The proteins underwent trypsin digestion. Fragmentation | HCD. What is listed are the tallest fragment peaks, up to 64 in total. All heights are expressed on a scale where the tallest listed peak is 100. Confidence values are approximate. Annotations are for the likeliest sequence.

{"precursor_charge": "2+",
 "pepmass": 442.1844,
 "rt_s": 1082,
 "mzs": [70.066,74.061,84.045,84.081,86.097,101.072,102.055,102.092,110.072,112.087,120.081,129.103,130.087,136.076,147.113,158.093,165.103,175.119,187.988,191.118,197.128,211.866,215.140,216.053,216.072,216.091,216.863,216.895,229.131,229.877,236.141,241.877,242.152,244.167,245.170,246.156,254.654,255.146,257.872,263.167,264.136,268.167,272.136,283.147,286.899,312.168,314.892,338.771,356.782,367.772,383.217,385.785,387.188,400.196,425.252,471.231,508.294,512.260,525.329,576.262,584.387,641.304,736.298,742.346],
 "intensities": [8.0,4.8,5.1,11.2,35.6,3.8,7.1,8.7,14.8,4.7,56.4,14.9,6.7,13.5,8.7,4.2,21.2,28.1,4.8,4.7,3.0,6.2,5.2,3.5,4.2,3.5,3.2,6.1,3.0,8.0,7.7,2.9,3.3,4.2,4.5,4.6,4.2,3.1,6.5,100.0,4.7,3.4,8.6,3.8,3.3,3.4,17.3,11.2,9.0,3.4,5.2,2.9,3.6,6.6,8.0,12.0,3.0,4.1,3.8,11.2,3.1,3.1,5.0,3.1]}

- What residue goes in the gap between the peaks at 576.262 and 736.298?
  Gap 160.036: cysteine (C) with carbamidomethylation, residue mass 160.031.

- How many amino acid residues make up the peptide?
  Number of residues: 7.

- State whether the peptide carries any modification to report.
  Yes, specifically carbamidomethylation on C2.

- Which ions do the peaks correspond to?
  84.045 = immonium E-H2O | 84.081 = immonium K-NH3 | 101.072 = immonium Q | 102.055 = immonium E | 120.081 = immonium F | 129.103 = y1-H2O | 130.087 = y1-NH3 | 147.113 = y1 | 387.188 = y3-NH3 | 576.262 = y5 | 736.298 = y6

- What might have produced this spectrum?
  {"FC[Carbamidomethyl]GDQEK": "very likely, 90%"}
Likely also present: RDQALTEEHAR, 3+, precursor 442.56. Ions: 175.119 = y1 | 246.156 = y2 | 272.136 = b2 | 383.217 = y3 | 400.196 = b3 | 471.231 = b4 | 512.260 = y4 | 641.304 = y5 | 742.346 = y6